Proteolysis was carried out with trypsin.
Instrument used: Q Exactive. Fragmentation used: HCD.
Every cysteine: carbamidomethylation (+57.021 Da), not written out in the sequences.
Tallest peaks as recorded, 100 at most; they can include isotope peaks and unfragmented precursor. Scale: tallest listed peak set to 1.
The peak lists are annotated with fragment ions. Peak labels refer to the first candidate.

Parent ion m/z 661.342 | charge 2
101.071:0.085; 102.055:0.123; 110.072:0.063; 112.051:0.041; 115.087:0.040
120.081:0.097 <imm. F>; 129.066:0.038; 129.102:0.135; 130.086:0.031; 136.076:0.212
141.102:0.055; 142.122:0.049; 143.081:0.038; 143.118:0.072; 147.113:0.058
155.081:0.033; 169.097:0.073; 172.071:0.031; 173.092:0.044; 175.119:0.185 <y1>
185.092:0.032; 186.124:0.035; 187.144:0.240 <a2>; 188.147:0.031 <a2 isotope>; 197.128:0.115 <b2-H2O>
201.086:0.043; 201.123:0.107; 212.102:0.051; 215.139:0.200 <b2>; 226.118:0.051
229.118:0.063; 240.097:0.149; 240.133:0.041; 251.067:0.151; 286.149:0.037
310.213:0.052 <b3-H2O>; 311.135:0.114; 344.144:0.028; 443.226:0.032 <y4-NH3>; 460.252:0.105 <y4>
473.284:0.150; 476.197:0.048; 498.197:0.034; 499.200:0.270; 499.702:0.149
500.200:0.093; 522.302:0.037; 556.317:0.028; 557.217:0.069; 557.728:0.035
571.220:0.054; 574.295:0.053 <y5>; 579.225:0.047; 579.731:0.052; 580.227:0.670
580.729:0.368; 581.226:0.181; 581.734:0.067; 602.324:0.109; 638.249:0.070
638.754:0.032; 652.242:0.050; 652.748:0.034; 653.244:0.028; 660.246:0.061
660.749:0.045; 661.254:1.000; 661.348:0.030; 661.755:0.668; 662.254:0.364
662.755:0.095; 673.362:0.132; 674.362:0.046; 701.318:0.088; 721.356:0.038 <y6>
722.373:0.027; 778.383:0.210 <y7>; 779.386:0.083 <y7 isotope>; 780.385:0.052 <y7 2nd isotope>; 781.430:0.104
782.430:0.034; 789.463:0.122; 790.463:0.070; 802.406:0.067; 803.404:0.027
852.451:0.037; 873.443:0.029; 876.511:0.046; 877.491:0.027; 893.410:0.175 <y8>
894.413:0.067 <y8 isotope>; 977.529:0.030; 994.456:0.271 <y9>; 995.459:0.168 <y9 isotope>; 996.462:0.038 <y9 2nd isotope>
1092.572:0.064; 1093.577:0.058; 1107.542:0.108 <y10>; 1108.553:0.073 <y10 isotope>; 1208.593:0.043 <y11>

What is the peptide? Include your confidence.
  ITITDGFNPSTR	0.99

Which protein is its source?
Glucose-6-phosphate isomerase (D9Q98_004329, A0A9D4YXB4), residues 601 to 612.

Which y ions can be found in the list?
y1, y4, y5, y6, y7, y8, y9, y10 and y11.

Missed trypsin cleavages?
Zero.